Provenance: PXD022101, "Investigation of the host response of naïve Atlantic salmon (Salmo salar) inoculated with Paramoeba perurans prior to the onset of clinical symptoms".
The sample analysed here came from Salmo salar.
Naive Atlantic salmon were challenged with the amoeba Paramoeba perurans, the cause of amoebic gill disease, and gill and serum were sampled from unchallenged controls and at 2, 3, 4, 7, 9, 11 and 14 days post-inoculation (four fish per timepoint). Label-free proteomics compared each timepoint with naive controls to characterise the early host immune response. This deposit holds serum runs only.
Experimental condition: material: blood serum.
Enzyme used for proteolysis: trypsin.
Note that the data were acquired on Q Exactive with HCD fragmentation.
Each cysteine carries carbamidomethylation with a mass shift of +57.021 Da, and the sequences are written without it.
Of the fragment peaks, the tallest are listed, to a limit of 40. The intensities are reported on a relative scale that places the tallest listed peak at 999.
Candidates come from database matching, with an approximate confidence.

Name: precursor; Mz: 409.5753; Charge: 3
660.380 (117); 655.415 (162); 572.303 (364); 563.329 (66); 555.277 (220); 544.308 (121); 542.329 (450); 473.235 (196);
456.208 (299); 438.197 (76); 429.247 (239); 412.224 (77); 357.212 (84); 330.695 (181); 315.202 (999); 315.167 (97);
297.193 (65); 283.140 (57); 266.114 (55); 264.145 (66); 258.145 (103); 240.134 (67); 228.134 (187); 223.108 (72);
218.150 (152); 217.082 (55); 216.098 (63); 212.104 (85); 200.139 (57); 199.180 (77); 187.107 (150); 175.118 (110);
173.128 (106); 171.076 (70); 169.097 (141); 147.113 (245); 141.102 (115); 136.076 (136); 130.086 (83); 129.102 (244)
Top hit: KETNVLLNPAK
Confidence in the match: secure, 99%
PTMs: none
Molecular formula: C54H95N15O17
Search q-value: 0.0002
Precursor neutral mass: 1225.704 Da
Order not shown by the fragments: K1-E2, T3-N4
Matched peaks: 129.102 (y1-H2O); 130.086 (y1-NH3); 141.102 (int PA-CO); 147.113 (y1); 169.097 (int PA); 200.139 (y2-H2O); 212.104 (int NP); 216.098 (int TN); 218.150 (y2); 228.134 (int LN); 240.134 (b2-H2O); 258.145 (b2); 283.140 (int NPA); 297.193 (y3-H2O); 315.167 (int TNV); 315.202 (y3); 429.247 (y4); 456.208 (b4-NH3); 473.235 (b4); 542.329 (y5); 544.308 (a5); 555.277 (b5-NH3); 572.303 (b5); 655.415 (y6)